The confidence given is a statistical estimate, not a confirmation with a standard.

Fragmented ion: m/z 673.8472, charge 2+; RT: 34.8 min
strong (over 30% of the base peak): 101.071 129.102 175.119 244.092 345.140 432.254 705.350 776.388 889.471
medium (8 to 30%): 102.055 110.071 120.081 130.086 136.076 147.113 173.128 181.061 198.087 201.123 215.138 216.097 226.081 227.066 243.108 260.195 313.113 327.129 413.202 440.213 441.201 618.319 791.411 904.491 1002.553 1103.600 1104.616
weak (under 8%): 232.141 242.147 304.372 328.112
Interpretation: QDTLLASADSLGR
Certainty: very strong
Modifications: none
Chemical formula: C55H95N17O22
Theoretical neutral mass: 1345.6838 Da
Precursor error: -2.9 ppm
Intensity explained: 68%
Bond coverage: 9 of 12
Source protein: Uncharacterized protein (PCOR1329_LOCUS8876, A0ABN9Q7Z7)
Neutral mass: 1345.680 Da
Order not fixed by the main ion series: Q1-D2, A8-D9, S10-L11
Peak annotations: {"a1": 101.071, "internal SL-CO": 173.128, "y1": 175.119, "internal SL": 201.123, "internal TL": 215.138, "a2": 216.097, "b2-H2O": 226.081, "b2-NH3": 227.066, "y2": 232.141, "b2": 244.092, "b3-H2O": 327.129, "b3-NH3": 328.112, "b3": 345.140, "y4": 432.254, "b4-H2O": 440.213, "b4-NH3": 441.201, "y6": 618.319, "y7": 705.350, "y8": 776.388, "y9": 889.471, "y10": 1002.553, "y11": 1103.600}

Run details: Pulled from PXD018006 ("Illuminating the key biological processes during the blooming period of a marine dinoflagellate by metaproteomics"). Taxon: Prorocentrum donghaiense. Conditions of this sample: material: cells (field phytoplankton); setting: coastal sea, dinoflagellate bloom area; extract: tryptic peptides, high-pH reversed-phase fraction. The digestion used trypsin. How were the spectra acquired? On Q Exactive HF, using HCD.